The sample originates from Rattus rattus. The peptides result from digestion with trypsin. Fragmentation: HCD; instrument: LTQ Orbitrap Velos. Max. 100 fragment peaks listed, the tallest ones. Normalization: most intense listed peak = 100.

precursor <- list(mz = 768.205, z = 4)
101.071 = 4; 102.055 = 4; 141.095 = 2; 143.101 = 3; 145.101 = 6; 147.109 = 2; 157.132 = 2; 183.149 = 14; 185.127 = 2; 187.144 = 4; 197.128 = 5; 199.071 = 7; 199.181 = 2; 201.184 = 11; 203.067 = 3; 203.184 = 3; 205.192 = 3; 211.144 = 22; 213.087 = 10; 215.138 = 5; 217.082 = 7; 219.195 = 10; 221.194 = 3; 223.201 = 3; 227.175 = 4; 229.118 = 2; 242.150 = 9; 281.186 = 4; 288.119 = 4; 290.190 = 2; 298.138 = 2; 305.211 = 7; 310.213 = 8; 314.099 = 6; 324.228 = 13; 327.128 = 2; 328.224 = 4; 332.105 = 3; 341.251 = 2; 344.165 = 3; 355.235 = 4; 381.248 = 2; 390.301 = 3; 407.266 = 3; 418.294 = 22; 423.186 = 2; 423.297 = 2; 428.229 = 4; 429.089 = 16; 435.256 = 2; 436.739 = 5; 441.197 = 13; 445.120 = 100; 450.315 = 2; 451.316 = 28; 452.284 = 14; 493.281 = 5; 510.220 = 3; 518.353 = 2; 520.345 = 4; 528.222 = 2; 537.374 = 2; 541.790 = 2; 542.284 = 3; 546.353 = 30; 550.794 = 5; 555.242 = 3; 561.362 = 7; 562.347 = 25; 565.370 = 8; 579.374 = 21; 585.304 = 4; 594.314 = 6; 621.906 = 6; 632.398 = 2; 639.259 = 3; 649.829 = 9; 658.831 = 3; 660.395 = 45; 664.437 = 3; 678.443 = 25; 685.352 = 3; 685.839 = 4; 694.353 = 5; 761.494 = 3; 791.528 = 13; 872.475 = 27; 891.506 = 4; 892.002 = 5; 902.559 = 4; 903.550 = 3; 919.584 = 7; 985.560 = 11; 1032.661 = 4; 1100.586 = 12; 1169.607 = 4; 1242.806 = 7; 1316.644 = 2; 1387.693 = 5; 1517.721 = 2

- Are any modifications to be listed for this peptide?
  Yes, modified as follows: an iTRAQ 8-plex tag on the N-terminus and an iTRAQ 8-plex tag on K22.

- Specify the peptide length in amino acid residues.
  A total of 22 residues.

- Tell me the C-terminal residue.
  The residue is lysine (K).

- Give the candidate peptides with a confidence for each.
  (itraq8)-LQNPDLDSEALLTLPLLQLVQK(itraq8)
Reliability: 0.99

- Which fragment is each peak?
  Imm-Q: 101.071
Imm-E: 102.055
SEA internal: 288.119
y2(2+): 290.190
tag ion: 305.211
LLT-H2O internal: 310.213
DSE-H2O internal: 314.099
LPL internal: 324.228
NPD internal: 327.128
LLT internal: 328.224
DSE internal: 332.105
LLQ internal: 355.235
a1: 390.301
b1: 418.294
PDLD internal: 441.197
y1: 451.316
PLLQ internal: 452.284
PDLDS internal: 528.222
b2: 546.353
y2-H2O: 561.362
y2-NH3: 562.347
PLLQL internal: 565.370
y2: 579.374
y8(2+): 621.906
a3: 632.398
b3: 660.395
PLLQLV internal: 664.437
y3: 678.443
y4: 791.528
b5: 872.475
y5-NH3: 902.559
y5-NH3 M+1: 903.550
y5: 919.584
b6: 985.560
y6: 1032.661
b7: 1100.586
b8-H2O: 1169.607
y8: 1242.806
b10: 1387.693

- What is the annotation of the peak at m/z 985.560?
  The ion observed at m/z 985.560 is b6. It represents the first 6 residues (LQNPDL), charge 1+.